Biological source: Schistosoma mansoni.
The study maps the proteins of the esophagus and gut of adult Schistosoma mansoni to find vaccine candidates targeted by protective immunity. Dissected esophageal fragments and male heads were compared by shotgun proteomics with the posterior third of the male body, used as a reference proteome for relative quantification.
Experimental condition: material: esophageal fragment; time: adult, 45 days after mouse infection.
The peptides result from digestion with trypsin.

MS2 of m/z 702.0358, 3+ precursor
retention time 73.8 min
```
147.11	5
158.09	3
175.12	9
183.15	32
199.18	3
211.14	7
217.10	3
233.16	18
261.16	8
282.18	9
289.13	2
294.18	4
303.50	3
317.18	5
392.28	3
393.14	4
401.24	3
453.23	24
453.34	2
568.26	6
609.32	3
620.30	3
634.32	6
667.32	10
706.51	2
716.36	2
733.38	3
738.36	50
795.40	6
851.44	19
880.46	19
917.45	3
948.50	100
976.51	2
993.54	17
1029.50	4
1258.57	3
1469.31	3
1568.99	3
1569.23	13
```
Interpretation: FIVKDYNLYPIAVDFMR
Assignment confidence: 0.99
Other candidates: none
PTMs: none
Elemental formula: C101H150N22O25S
Matched intensity: 80%
Cleavages seen: 10 of 16
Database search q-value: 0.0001
Neutral mass: 2103.086 Da
Assigned peaks:
158.09: y1-NH3
175.12: y1
183.15: internal-PI-CO
211.14: internal-PI
233.16: a2
261.16: b2
282.18: internal-PIA
289.13: y2-NH3
393.14: internal-DYN
453.23: y3
568.26: y4
667.32: y5
738.36: y6
851.44: y7
880.46: b7
948.50: y8
976.51: b8-NH3
993.54: b8